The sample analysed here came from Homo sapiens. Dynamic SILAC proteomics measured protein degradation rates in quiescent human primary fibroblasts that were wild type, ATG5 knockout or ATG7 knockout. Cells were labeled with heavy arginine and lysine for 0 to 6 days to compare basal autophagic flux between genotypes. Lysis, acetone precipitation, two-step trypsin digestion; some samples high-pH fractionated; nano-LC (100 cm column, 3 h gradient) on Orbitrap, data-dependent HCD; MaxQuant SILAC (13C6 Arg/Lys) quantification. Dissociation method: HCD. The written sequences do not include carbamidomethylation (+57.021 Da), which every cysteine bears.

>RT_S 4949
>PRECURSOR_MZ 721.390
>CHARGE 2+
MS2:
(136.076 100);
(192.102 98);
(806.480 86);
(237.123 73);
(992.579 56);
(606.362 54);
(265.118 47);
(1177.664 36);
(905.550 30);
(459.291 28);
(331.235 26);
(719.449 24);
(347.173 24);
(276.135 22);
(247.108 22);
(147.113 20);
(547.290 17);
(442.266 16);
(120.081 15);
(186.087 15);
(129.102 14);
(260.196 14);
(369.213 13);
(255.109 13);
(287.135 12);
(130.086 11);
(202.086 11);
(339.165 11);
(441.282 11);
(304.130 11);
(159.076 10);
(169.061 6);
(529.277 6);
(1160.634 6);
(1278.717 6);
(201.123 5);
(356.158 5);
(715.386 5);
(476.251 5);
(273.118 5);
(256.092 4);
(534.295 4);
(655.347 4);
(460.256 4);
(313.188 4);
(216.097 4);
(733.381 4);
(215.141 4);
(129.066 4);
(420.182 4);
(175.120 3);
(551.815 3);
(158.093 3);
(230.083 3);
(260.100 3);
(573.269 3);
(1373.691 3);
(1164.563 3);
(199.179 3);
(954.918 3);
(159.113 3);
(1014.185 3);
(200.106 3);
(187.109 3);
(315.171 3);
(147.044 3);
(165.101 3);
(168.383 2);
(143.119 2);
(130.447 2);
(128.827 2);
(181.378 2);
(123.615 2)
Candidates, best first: {"YTGQSVSLFQALK": "99%"}
PTMs: none; Calculated monoisotopic mass: 1440.7613 Da; Explained intensity: 77%; Cleavages seen: 11 of 12; Protein's organism: Homo sapiens; Precursor neutral mass: 1440.765 Da
Peak assignments:
- y1, 147.11
- y2, 260.20
- y3, 331.24
- y4, 459.29
- y5, 606.36
- y6, 719.45
- y7, 806.48
- y8, 905.55
- y9, 992.58
- y11, 1177.66
- y12, 1278.72
- b2, 265.12
- y1-H2O, 129.10
- y1-NH3, 130.09
- y4-H2O, 441.28
- y4-NH3, 442.27
- y10-H2O²⁺, 551.82
- y11-NH3, 1160.63
- b2-H2O, 247.11
- b3-H2O, 304.13
- b11-H2O, 1164.56
- a2, 237.12
- internal-GQ-CO, 158.09
- internal-TG, 159.08
- internal-SV-CO, 159.11
- internal-GQ, 186.09
- internal-SV, 187.11
- internal-SL, 201.12
- internal-QS, 216.10
- internal-GQS-H2O, 255.11
- internal-GQS, 273.12
- internal-FQ, 276.14
- internal-TGQ, 287.14
- internal-QAL, 313.19
- internal-FQA, 347.17
- internal-LFQA, 460.26
- internal-SLFQ, 476.25
- imm. F, 120.08
- imm. Y, 136.08